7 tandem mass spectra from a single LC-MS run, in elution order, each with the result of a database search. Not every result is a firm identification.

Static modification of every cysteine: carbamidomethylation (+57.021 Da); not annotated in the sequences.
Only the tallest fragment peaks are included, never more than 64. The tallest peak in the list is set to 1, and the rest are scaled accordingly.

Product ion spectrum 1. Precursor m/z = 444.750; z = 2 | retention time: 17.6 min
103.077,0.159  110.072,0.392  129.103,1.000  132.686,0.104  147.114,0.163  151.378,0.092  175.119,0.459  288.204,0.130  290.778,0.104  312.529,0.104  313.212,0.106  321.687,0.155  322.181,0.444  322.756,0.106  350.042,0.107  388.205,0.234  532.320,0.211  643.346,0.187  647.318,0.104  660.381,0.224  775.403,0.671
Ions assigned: nothing assigned
Candidates: unassigned

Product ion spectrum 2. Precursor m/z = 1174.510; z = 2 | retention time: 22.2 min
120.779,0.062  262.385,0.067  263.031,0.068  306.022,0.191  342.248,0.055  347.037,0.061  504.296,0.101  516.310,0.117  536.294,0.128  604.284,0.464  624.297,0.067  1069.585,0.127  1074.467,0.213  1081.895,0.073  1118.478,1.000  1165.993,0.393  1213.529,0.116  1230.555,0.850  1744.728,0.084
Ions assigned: y5 604.284; y10 1230.555; b5 624.297; b10 1118.478; b15 1744.728; y10-NH3 1213.529; p-NH3^2 1165.993
Candidates:
1. VSYHHGNHADPEERDCPTAR (0.60)

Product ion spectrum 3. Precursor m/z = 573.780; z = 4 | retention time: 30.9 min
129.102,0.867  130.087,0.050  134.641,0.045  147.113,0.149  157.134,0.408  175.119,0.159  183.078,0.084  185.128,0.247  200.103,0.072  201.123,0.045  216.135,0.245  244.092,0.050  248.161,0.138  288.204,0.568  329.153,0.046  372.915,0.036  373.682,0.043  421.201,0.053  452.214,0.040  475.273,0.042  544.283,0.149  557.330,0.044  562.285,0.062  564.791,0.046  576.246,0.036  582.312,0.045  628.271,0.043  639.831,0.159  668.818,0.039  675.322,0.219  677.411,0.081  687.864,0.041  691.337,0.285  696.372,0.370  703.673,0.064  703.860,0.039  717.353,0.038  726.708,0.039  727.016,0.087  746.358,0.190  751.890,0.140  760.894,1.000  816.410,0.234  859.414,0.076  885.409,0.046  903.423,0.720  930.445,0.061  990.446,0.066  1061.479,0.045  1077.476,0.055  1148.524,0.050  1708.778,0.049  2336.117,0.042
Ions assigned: nothing assigned
Candidates: no reliable match

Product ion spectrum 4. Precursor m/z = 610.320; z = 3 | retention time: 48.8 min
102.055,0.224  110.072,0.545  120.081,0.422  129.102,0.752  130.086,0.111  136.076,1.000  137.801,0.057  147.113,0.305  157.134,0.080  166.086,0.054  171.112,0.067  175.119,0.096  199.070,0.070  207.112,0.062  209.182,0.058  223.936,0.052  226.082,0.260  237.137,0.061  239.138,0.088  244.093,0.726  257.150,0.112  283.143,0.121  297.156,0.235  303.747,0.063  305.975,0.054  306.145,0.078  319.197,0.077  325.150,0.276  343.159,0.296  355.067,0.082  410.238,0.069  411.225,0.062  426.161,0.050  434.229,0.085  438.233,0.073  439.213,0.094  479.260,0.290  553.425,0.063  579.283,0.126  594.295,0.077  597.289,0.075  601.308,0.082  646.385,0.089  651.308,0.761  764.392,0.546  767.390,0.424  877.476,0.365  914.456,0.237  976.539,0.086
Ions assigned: nothing assigned
Candidates: no peptide assigned

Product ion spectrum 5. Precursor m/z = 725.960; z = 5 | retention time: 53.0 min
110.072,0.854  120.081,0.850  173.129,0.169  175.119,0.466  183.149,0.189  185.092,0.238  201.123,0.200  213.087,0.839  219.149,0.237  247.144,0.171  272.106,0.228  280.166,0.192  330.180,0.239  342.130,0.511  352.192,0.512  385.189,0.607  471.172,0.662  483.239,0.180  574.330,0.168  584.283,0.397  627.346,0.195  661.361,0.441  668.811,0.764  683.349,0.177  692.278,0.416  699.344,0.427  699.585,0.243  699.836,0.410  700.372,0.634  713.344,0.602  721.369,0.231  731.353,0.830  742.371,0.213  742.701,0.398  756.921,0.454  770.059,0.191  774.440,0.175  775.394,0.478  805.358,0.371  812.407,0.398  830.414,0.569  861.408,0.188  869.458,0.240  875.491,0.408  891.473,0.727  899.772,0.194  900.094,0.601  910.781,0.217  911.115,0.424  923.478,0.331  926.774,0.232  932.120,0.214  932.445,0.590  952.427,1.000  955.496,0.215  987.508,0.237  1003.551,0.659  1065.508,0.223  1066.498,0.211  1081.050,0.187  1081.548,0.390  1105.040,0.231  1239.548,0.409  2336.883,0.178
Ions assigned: nothing assigned
Candidates: unknown

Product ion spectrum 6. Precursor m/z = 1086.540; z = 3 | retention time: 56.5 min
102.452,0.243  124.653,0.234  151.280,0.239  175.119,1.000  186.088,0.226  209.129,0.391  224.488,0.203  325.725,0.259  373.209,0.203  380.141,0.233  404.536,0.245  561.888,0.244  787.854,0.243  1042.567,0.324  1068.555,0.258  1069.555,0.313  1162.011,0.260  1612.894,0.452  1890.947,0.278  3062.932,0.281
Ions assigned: nothing assigned
Candidates: no reliable match

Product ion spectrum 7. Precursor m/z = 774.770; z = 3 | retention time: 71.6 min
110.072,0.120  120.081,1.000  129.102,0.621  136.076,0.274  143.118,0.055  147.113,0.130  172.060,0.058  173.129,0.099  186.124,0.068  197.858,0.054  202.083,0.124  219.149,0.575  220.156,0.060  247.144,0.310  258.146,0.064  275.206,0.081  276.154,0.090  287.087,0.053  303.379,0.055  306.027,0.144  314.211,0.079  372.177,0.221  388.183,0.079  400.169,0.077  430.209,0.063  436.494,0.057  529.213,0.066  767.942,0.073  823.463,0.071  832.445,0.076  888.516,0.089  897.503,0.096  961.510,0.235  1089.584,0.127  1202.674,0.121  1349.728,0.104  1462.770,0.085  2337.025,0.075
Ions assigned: y1 +K 147.113; y2 +E 276.154; y9 1089.584; y10 +L 1202.674; y11 +F 1349.728; y15^2 888.516; b2 +VF 247.144; y1-H2O 129.102; y2-H2O 258.146; b4-H2O 430.209; a2 219.149; internal-SN 202.083; internal-LEE 372.177; internal-SNVS 388.183; imm. F 120.081
Candidates:
1. VFSNVSIILFLNKTDLLEEK (0.90)
Elemental formula: C108H176N24O32 | Calculated monoisotopic mass: 2321.2882 Da | Bonds covered: 7 of 19 | Protein: Guanine nucleotide-binding protein subunit alpha-13 (GNA13, Q14344) | Organism: Homo sapiens | Order not shown by the fragments: V1-F2, S3-V5, S6-L9, N12-E18

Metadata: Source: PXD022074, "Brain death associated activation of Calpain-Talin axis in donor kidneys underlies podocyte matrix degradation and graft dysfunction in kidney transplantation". Species sampled: Homo sapiens. Sample details: run type: fraction series; material: kidney cortex biopsy, pooled; fraction: gel slice 15. The proteins underwent trypsin digestion. Note that the instrument was Q Exactive HF.